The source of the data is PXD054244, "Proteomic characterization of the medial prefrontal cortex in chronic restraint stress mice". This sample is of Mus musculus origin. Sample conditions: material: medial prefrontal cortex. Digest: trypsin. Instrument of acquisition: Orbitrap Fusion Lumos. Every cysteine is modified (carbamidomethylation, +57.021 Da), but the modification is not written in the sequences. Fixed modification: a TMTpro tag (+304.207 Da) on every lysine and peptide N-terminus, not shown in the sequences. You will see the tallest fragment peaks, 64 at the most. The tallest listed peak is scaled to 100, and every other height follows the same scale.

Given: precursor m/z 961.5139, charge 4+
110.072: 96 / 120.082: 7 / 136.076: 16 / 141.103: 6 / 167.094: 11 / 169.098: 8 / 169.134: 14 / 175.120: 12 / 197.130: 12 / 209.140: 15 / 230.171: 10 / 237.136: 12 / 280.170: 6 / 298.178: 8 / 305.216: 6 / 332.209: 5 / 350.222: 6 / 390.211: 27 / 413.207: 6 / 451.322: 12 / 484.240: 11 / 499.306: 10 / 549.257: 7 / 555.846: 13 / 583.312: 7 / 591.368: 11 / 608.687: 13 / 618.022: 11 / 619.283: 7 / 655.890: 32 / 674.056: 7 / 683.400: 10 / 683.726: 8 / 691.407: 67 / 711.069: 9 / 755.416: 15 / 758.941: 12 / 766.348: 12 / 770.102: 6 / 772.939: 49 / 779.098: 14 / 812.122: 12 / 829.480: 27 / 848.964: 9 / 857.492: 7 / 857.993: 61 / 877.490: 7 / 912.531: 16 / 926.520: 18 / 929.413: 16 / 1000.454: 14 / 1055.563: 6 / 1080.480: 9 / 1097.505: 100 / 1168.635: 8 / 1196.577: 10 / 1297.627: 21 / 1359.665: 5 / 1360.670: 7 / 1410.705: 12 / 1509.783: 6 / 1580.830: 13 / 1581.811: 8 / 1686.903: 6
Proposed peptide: MKEIAEAYLGHPVTNAVITVPAYFNDSQR
Estimated confidence: probable
Formula: C161[13C]14H274N40[15N]4O50S | Monoisotopic mass: 3842.0322 Da | Precursor mass error: -1.5 ppm | Explained intensity: 72% | Bond coverage: 21 of 28 | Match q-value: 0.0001 | Stretches of unproven order: M1-E3, P12-N15, N25-D26, S27-Q28
Peak labels: 175.120: y1; 390.211: y3; 619.283: y5; 766.348: y6; 929.413: y7; 1000.454: y8; 1097.505: y9; 549.257: y9^2+; 1196.577: y10; 1297.627: y11; 1410.705: y12; 1509.783: y13; 1580.830: y14; 499.306: b3^2+; 555.846: b4^2+; 591.368: b5^2+; 655.890: b6^2+; 691.407: b7^2+; 772.939: b8^2+; 829.480: b9^2+; 857.993: b10^2+; 926.520: b11^2+; 618.022: b11^3+; 1080.480: y9-NH3; 141.103: internal PA-CO; 169.098: internal PA; 169.134: internal PV-CO; 197.130: internal PV; 298.178: internal PVT; 110.072: immonium H; 120.082: immonium F; 136.076: immonium Y; 305.216: whole tag